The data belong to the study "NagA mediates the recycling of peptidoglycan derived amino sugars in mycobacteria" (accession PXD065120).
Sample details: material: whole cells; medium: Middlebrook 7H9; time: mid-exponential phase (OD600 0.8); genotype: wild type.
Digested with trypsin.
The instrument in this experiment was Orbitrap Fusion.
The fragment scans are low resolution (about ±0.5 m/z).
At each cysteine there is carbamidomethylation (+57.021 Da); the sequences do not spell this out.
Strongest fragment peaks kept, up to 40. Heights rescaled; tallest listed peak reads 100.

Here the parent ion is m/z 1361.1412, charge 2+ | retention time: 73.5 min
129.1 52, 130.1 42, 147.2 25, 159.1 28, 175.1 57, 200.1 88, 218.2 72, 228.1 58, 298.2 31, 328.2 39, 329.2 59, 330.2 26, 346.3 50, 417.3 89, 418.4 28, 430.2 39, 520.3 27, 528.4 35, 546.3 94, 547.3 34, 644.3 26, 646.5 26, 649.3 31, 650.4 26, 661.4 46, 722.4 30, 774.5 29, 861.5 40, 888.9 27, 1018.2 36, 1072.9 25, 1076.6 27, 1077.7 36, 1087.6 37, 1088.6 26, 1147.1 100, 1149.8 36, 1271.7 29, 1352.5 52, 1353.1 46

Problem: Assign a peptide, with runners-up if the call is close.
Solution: NLSDFGFANVDRNPSPESLDEAQAK 99%

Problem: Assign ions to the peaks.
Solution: 129.1 (y1-18); 147.2 (y1); 200.1 (a2 or y2-18); 218.2 (y2); 228.1 (b2); 298.2 (b3-17); 328.2 (y3-18); 346.3 (y3); 417.3 (y4); 418.4 (y4 13C); 430.2 (b4); 528.4 (y5-18); 546.3 (y5); 547.3 (y5 13C); 644.3 (y6-17); 661.4 (y6); 774.5 (y7); 861.5 (y8); 1072.9 (y20^2); 1087.6 (y10); 1088.6 (y10 13C); 1271.7 (y12); 1352.5 (precursor-18^2)

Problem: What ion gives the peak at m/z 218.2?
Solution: You are looking at y2 at m/z 218.2, which corresponds to the last 2 residues (AK), charge 1+.